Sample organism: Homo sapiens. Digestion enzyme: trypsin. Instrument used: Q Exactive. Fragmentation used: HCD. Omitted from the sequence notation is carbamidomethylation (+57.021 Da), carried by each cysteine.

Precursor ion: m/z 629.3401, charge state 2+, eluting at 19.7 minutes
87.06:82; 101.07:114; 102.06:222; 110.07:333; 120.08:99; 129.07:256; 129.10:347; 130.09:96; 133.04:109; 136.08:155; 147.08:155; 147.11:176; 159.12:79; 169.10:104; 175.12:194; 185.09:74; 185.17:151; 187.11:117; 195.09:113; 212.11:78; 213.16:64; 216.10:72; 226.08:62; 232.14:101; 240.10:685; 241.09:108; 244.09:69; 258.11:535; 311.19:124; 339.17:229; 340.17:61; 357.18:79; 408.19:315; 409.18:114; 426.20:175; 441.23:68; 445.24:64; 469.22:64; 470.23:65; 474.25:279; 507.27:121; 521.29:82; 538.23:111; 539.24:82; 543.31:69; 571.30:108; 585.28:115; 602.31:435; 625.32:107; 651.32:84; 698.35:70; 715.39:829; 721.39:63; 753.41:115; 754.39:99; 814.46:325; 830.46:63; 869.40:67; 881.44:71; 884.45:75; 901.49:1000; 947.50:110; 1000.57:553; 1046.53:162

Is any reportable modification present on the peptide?
No, none.

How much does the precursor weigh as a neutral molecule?
Evaluating 2 × (m/z − 1.00728) gives 1256.666 Da.

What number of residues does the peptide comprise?
11 residues long.

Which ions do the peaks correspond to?
175.12 y1 +R | 232.14 y2 +G | 474.25 y4 +NQ | 602.31 y5 +Q | 715.39 y6 +L | 814.46 y7 +V | 901.49 y8 +S | 1000.57 y9 +V | 258.11 b2 +EQ | 357.18 b3 +V | 585.28 y5-NH3 | 240.10 b2-H2O | 241.09 b2-NH3 | 339.17 b3-H2O | 426.20 b4-H2O | 102.06 a1 | 159.12 int. VS-CO | 169.10 int. VS-H2O | 185.17 int. VL-CO | 187.11 int. VS | 213.16 int. VL | 87.06 Imm-N | 101.07 Imm-Q

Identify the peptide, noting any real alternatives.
{"EQVSVLQNQGR": "99%"}

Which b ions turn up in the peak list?
b2 and b3.